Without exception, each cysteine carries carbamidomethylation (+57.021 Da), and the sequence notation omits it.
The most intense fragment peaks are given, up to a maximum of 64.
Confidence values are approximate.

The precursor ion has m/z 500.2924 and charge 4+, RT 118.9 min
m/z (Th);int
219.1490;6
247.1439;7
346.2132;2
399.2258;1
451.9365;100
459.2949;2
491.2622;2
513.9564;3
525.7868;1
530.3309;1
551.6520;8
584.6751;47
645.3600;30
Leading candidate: FVVLADPRQAGIDSLLRK [fairly confident, 90%]
Share of listed intensity explained: 99%; Protein match: Trafficking protein particle complex subunit 4 (Trappc4, Q9ES56); Location: 155-172; Protein's organism: Mus musculus; Neutral mass: 1997.140 Da
Marked peaks: {"219.1490": "a2", "247.1439": "b2", "346.2132": "b3", "399.2258": "int. VLAD", "451.9365": "y12^3+", "459.2949": "b4", "513.9564": "y14^3+", "530.3309": "b5", "551.6520": "y15^3+", "584.6751": "y16^3+", "645.3600": "b6"}

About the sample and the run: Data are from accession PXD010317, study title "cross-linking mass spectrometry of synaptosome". The analysed material came from Mus musculus. Experimental condition: run type: fraction series; strain: C57BL/6; material: hippocampus; extract: synaptosome fraction; treatment: DSSO cross-linking; fraction: SCX fraction 17. Protease: trypsin. Note that the data were acquired on LTQ Orbitrap Elite with CID fragmentation.